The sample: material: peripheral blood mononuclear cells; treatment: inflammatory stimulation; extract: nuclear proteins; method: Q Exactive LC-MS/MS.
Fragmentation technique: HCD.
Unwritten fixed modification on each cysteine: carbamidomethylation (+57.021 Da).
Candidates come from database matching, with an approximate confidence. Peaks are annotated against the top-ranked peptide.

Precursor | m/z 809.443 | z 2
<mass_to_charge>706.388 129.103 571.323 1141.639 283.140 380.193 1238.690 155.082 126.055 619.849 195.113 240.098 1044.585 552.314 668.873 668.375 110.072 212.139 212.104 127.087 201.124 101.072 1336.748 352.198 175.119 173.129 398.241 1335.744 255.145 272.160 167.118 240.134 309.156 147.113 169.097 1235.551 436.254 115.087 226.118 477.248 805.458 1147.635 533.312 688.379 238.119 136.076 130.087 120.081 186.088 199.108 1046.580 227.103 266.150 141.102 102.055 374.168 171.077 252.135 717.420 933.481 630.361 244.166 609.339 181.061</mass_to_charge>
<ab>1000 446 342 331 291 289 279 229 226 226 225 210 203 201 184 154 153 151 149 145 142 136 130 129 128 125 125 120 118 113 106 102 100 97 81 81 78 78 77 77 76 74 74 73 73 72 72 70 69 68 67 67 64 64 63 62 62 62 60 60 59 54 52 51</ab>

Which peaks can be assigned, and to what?
147.113 → y1
244.166 → y2
398.241 → y4
552.314 → y6
609.339 → y7
706.388 → y8
805.458 → y9
1044.585 → y12
1141.639 → y13
571.323 → y13 2+
1238.690 → y14
619.849 → y14 2+
1335.744 → y15
668.375 → y15 2+
186.088 → b3
283.140 → b4
380.193 → b5
477.248 → b6
129.103 → y1-H2O
130.087 → y1-NH3
101.072 → a2
255.145 → a4
352.198 → a5
127.087 → int(GP-CO)
141.102 → int(PA-CO)
155.082 → int(GP)
167.118 → int(PP-CO)
169.097 → int(PA)
195.113 → int(PP)
212.104 → int(GGP)
240.134 → int(PAA)
252.135 → int(GPP)
266.150 → int(PPA)
309.156 → int(GGPP)
436.254 → int(PPAAV)
533.312 → int(PPPAAV)
668.873 → y15 2+ isotope
1336.748 → y15 isotope

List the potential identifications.
AGGPPPPPAAVPGPGPGPK (near certain)

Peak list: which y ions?
y1, y2, y4, y6, y7, y8, y9, y12, y13, y14 and y15.